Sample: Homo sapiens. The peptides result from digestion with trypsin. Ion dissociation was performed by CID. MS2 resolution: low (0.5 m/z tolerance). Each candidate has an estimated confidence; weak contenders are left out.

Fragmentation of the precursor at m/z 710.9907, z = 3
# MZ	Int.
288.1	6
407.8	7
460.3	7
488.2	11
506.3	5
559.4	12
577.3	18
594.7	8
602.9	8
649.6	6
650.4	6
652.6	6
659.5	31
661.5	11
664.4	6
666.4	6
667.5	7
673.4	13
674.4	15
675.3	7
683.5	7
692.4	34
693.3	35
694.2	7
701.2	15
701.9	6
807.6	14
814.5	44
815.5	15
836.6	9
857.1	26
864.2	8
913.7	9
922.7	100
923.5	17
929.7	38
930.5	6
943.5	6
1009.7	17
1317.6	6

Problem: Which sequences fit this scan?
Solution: LC(+71.04)MVRPC(+57.02)EQEPEQPTDK
Match confidence: 90%

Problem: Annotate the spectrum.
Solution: 288.1 b2, 407.8 y7++, 460.3 y4, 594.7 b9++, 659.5 b10++, 673.4 y16+++, 674.4 b5, 675.3 b5 M+1, 807.6 y13++, 814.5 y7, 815.5 y7 M+1, 836.6 b13++, 857.1 y14++, 922.7 y15++, 943.5 y8, 1009.7 y16++, 1317.6 b10

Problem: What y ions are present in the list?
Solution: y4, y7, y8, y13, y14, y15 and y16.

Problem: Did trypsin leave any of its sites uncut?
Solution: The peptide contains none.

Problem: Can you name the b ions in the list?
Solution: b2, b5, b9, b10 and b13.